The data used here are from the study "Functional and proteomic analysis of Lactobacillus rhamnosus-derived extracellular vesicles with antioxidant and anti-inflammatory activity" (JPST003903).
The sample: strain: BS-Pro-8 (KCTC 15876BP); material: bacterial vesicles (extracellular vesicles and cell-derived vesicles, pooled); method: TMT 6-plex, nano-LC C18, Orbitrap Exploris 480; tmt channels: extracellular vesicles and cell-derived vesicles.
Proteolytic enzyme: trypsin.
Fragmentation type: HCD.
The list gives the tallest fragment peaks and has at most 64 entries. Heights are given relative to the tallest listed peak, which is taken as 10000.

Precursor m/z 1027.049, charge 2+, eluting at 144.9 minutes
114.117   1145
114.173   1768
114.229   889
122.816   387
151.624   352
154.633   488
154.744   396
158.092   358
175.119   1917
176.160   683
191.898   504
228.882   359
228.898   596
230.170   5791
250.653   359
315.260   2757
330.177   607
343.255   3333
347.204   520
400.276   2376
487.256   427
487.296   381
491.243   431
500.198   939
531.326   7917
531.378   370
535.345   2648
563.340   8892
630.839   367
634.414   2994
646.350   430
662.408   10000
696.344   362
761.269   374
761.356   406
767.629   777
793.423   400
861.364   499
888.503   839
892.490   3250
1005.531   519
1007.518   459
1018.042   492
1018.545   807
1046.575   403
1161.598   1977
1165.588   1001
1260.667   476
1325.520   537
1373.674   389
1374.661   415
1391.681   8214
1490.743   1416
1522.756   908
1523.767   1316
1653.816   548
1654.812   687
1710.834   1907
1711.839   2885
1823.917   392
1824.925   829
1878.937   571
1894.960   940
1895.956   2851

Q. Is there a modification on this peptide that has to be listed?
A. Yes. Modification entry: a TMT 6/10/11-plex tag on the N-terminus.

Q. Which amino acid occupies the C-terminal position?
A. Arginine [R].

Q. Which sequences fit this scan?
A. (tmt)-IGYVPESADVFDALTAR
Confidence: 99%

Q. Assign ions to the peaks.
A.
- y1-NH3, 158.09
- y1, 175.12
- cleaved tag, 230.17
- a1, 315.26
- y3-NH3, 330.18
- b1, 343.26
- y3, 347.20
- b2, 400.28
- int. PESAD, 500.20
- y5, 531.33
- a3, 535.35
- b3, 563.34
- a4, 634.41
- y6, 646.35
- b4, 662.41
- y13^2+, 696.34
- y7, 793.42
- b6, 888.50
- y8, 892.49
- y9, 1007.52
- prec-H2O^2+, 1018.04
- prec-H2O^2+ 13C, 1018.55
- b8, 1046.58
- b9, 1161.60
- y11, 1165.59
- b10, 1260.67
- y13-H2O, 1373.67
- y13-NH3, 1374.66
- y13, 1391.68
- y14, 1490.74
- b12, 1522.76
- b12 13C, 1523.77
- y15, 1653.82
- y15 13C, 1654.81
- y16, 1710.83
- y16 13C, 1711.84

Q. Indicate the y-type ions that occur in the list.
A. y1, y3, y5, y6, y7, y8, y9, y11, y13, y14, y15 and y16.

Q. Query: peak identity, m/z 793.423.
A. Identity of m/z 793.423: y7 - the last 7 residues (FDALTAR), charge 1+.

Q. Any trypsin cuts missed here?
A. No, none.